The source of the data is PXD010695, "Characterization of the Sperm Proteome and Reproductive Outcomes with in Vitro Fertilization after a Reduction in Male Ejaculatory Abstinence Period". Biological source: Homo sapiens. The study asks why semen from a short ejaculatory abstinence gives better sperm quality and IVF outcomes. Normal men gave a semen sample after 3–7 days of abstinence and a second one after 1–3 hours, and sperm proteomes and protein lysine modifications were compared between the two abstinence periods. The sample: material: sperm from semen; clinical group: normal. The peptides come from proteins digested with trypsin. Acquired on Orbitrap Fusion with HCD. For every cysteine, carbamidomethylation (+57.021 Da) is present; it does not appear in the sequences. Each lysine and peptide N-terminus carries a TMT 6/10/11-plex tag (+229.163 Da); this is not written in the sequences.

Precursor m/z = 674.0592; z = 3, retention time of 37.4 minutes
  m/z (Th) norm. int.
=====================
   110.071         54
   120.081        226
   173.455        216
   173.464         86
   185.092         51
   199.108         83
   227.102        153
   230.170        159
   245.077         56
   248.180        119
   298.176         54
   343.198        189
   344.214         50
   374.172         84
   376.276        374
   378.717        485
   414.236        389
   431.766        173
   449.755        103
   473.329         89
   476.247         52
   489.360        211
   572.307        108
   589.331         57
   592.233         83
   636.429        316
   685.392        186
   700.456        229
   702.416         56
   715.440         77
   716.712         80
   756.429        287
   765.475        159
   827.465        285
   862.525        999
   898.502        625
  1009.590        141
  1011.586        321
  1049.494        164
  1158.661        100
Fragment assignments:
862.525 y5
898.502 b7
376.276 y1
1011.586 b8
636.429 y3
756.429 b5
827.465 b6
120.081 immonium F
489.360 y2
685.392 b4
431.766 y5²⁺
765.475 y4
230.170 whole tag
227.102 internal PE
1009.590 y6
572.307 b3
1158.661 b9
374.172 internal FPE
199.108 internal PE-CO
344.214 b1
Ranking: {"NPMLAAALFPEFLK": 0.99}
Mods: only the fixed ones
Calculated monoisotopic mass: 2019.1633 Da
Intensity explained: 65%
Bonds covered: 12 of 13
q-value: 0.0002